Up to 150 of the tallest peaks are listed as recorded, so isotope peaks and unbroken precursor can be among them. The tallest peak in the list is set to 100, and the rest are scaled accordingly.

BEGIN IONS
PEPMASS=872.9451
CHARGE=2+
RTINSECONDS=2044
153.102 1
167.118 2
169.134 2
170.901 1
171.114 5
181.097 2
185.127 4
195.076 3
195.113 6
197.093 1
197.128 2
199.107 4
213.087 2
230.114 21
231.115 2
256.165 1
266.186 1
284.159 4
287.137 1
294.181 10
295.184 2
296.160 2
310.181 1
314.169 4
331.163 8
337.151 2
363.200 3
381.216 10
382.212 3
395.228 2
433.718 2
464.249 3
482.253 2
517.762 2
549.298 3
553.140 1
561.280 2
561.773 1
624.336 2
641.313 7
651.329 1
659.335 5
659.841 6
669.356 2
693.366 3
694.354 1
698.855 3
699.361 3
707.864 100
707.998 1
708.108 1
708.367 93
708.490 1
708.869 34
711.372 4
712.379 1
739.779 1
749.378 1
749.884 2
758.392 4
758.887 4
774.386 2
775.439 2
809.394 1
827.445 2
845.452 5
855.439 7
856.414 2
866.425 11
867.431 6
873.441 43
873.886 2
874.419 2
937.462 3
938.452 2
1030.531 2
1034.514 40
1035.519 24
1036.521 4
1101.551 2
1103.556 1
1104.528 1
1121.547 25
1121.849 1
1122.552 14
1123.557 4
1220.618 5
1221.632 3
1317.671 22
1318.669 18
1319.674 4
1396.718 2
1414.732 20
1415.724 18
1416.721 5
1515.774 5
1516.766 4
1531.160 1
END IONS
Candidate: TQTPPVSPAPQPTEER[Label:13C(6)15N(4)] 99%
PTMs: a heavy SILAC label on R16
Molecular formula: C68[13C]6H119N17[15N]4O27
Theoretical neutral mass: 1743.8667 Da
Intensity explained: 83%
Bond coverage: 11 of 15
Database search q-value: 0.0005
From protein: Src substrate cortactin (CTTN, Q14247)
Residues: 399-414
Organism: Homo sapiens
Peaks accounted for:
167.118: y1-H2O
169.134: PV-CO internal
171.114: TP-CO internal
181.097: TP-H2O internal
185.127: y1
195.113: PP internal
197.128: PV internal
199.107: TP internal
213.087: b2-NH3
230.114: b2
231.115: b2 iso1
284.159: PVS internal
294.181: PPV internal
295.184: PPV internal iso1
296.160: y2-H2O
314.169: y2
331.163: b3
381.216: PPVS internal
395.228: TPPV internal
517.762: y9^2
561.280: y10^2
624.336: b6
641.313: y5
659.335: y12^2
659.841: y12^2 iso1
693.366: b7-H2O
698.855: y13-H2O^2
699.361: y13-H2O^2 iso1
707.864: y13^2
708.367: y13^2 iso1
708.869: y13^2 iso2
711.372: b7
712.379: b7 iso1
749.378: y14-H2O^2
749.884: y14-NH3^2
758.392: y14^2
866.425: y7
867.431: y7 iso1
937.462: y8
1034.514: y9
1035.519: y9 iso1
1036.521: y9 iso2
1104.528: y10-NH3
1121.547: y10
1122.552: y10 iso1
1123.557: y10 iso2
1220.618: y11
1317.671: y12
1318.669: y12 iso1
1319.674: y12 iso2
1396.718: y13-H2O
1414.732: y13
1415.724: y13 iso1
1416.721: y13 iso2
1515.774: y14
1516.766: y14 iso1

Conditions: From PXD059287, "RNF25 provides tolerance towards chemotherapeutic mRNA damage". Source species: Homo sapiens. Sample conditions: strain: HAP1; material: cells; dose: 5 µM; time: 4 hours; extract: diGly (ubiquitin remnant) peptide enrichment. Enzymatic digestion was performed using trypsin. Fragmentation: HCD; instrument: Q Exactive Plus.